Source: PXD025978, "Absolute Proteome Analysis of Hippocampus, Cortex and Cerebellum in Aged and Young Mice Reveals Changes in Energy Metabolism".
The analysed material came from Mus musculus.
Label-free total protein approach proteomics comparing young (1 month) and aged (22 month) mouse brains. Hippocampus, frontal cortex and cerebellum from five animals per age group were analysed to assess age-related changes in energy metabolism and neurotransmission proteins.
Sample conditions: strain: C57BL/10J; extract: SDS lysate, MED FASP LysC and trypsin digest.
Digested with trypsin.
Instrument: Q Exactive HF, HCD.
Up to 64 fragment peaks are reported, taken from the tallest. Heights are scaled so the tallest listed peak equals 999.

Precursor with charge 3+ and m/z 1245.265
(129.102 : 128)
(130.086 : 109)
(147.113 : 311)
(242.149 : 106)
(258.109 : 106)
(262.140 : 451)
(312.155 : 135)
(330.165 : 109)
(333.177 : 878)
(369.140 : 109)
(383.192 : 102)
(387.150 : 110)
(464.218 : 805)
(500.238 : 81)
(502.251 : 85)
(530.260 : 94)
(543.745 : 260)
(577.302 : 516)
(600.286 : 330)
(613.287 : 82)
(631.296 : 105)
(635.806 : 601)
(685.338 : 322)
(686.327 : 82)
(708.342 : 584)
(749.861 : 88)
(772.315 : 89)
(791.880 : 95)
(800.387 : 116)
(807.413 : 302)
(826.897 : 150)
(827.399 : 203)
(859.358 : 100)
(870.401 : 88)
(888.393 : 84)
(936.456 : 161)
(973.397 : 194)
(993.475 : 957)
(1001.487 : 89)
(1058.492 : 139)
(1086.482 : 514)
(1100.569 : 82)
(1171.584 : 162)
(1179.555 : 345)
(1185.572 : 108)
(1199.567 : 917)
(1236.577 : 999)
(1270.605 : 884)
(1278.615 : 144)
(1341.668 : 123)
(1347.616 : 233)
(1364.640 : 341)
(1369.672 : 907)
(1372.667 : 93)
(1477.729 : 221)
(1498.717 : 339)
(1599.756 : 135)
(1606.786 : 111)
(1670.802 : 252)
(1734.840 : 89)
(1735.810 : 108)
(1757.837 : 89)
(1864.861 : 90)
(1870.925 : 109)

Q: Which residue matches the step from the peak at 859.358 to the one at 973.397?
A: The spacing of 114.039 matches asparagine (N), whose residue mass is 114.043.

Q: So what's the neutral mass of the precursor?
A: 3732.773 Da; that is (m/z − 1.00728) times 3.

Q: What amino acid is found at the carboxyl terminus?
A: Lysine [K].

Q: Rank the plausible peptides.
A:
* (ac)-AEGDNRSSNLLAVETASLEEQLQGWGEVMLMADK - near certain, 99%

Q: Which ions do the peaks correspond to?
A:
y1-H2O	129.102
y1-NH3	130.086
y1	147.113
internal QL	242.149
internal EQ	258.109
y2	262.140
internal VET-H2O	312.155
internal VET	330.165
y3	333.177
internal EEQ-H2O	369.140
internal EEQ	387.150
y4	464.218
internal LEEQ	500.238
b10++	543.745
y5	577.302
b11++	600.286
b12++	635.806
b13++	685.338
y6	708.342
b14++	749.861
b7	772.315
b15++	800.387
y7	807.413
b16-H2O++	826.897
b16-H2O++ isotope	827.399
b8	859.358
y8	936.456
b9	973.397
y9	993.475
a10	1058.492
b10	1086.482
y10	1179.555
b22++	1185.572
b11	1199.567
y11	1236.577
b12	1270.605
y12-NH3	1347.616
y12	1364.640
b13	1369.672
y13	1477.729
b14	1498.717
b15	1599.756
b16	1670.802
b17	1757.837
b18	1870.925

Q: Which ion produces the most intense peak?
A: The peak at m/z 1236.577 is assigned to y11, which represents the last 11 residues (GWGEVMLMADK), charge 1+.

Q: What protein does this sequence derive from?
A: ADP-ribosylation factor-like protein 6-interacting protein 1 (Arl6ip1, Q9JKW0), residues 2 to 35.

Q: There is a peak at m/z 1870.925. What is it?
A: m/z 1870.925 is identified as b18, representing the first 18 residues (AEGDNRSSNLLAVETASL), charge 1+.

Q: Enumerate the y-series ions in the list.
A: y1, y2, y3, y4, y5, y6, y7, y8, y9, y10, y11, y12 and y13.